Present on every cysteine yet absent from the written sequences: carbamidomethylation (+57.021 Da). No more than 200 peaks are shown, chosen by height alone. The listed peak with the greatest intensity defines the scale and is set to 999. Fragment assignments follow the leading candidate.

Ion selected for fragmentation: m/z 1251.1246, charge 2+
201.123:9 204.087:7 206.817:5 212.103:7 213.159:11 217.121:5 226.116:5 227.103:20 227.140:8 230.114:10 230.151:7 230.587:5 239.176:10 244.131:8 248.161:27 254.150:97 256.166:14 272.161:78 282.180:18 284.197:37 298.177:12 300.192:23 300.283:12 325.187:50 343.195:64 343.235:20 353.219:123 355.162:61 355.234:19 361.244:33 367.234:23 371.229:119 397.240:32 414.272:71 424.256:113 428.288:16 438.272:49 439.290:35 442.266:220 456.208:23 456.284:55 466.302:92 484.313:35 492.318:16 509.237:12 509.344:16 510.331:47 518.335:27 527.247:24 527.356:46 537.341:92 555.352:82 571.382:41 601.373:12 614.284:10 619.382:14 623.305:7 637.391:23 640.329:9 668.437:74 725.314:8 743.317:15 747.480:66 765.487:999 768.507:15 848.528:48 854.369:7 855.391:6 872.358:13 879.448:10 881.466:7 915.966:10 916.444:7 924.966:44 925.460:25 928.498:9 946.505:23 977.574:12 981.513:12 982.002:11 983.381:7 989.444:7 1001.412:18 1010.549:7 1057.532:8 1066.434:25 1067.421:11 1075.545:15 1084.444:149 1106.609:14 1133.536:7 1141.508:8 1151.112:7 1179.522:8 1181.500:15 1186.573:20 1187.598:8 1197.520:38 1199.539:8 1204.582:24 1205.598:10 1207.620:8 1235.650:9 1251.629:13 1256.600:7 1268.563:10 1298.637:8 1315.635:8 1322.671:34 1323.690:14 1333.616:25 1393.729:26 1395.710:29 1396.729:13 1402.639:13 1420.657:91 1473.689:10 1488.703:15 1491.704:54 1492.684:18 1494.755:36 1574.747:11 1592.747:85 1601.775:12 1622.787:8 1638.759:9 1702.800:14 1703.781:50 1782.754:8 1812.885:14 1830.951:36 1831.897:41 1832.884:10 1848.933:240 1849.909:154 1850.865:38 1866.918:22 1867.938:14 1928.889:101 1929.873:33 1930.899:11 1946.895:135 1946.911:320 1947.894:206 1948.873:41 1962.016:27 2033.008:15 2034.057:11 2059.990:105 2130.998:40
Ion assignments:
- y2 +TK, 248.161
- y3 +L, 361.244
- y5 +PL, 571.382
- y6 +P, 668.437
- y7 +P, 765.487
- y8 +T[Phospho], 946.505
- y9 +E, 1075.545
- y10 +E, 1204.582
- y11 +E, 1333.616
- y12 +S, 1420.657
- y13 +A, 1491.704
- y14 +T, 1592.747
- y17 +PEQ, 1946.895
- y18 +L, 2059.990
- y19 +A, 2130.998
- b3 +ASL, 272.161
- b4 +V, 371.229
- b5 +A, 442.266
- b6 +L, 555.352
- b10, 1010.549
- y2-H2O, 230.151
- y3-H2O, 343.235
- y7-H2O, 747.480
- y8-H3PO4, 848.528
- y8-H2O, 928.498
- y9-H3PO4, 977.574
- y9-H2O, 1057.532
- y10-H3PO4, 1106.609
- y10-H2O, 1186.573
- y11-H3PO4, 1235.650
- y11-H2O, 1315.635
- y12-H3PO4, 1322.671
- y12-H2O, 1402.639
- y13-H3PO4, 1393.729
- y13-H2O, 1473.689
- y14-H3PO4, 1494.755
- y14-H2O, 1574.747
- y15-H2O, 1702.800
- y15-NH3, 1703.781
- y17-H3PO4, 1848.933
- y17-H2O, 1928.889
- y17-H3PO4(2+), 924.966
- y18-H3PO4, 1962.016
- y18-H3PO4(2+), 981.513
- b3-H2O, 254.150
- b4-H2O, 353.219
- b5-H2O, 424.256
- b6-H2O, 537.341
- a5, 414.272
- a6, 527.356
- SL internal, 201.123
- QT-H2O internal, 212.103
- LV internal, 213.159
- PE internal, 227.103
- QT internal, 230.114
- ALP internal, 282.180
- LVA internal, 284.197
- SLV internal, 300.192
- PEQ internal, 355.162
- PEQT internal, 456.208
- PPPLL internal, 518.335
- PEQTA internal, 527.247
- PPPLLT internal, 619.382
- y17-H3PO4(2+) iso1, 925.460
- y17 iso1, 1947.894
Assignment: ASLVALPEQTASEEET[Phospho]PPPLLTK
Confidence: 0.99
Formula: C107H178N25O41P
Error: -0.1 ppm
Share of listed intensity explained: 67%
Backbone bonds with an ion: 16 of 22
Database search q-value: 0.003
Neutral mass: 2500.235 Da
Order taken from the database: A1-L3, P7-Q9, P19-L20, T22-K23

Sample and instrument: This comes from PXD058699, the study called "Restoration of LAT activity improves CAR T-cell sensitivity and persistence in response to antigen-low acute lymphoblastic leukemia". The sample analysed here came from Homo sapiens. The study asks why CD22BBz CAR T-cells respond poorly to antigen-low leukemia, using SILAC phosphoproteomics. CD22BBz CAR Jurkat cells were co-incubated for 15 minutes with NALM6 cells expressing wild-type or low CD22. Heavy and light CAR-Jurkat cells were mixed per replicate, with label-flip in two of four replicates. Proteins were proteolysed with trypsin. The instrument was Q Exactive HF-X. Fragment peaks have been charge-reduced to 1+ wherever their charge could be determined.